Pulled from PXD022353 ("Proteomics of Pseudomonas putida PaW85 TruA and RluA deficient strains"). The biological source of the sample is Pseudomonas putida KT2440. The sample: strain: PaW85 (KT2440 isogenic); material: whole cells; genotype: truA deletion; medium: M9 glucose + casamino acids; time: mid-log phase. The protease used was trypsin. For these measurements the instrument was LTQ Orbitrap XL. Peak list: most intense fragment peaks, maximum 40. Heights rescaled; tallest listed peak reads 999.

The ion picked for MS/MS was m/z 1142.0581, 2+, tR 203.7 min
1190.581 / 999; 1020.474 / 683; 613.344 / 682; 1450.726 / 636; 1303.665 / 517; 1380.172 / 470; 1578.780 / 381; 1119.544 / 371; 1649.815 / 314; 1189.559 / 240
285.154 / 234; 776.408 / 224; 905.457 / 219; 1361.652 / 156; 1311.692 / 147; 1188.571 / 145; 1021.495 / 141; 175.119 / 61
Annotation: 175.119 -> y1, 285.154 -> b3, 613.344 -> y5, 776.408 -> y6, 905.457 -> y7, 1020.474 -> y8, 1119.544 -> y9, 1190.581 -> y10, 1303.665 -> y11, 1361.652 -> b13-NH3, 1450.726 -> y12, 1578.780 -> y13, 1649.815 -> y14
Suggested sequence: GNLYDAAQFLAVDEYPNVQR (99%)
Monoisotopic mass: 2282.0968 Da
Bond coverage: 12 of 19
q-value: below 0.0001
Source protein: GSH-dependent disulfide bond oxidoreductase (yghU, Q88IR6)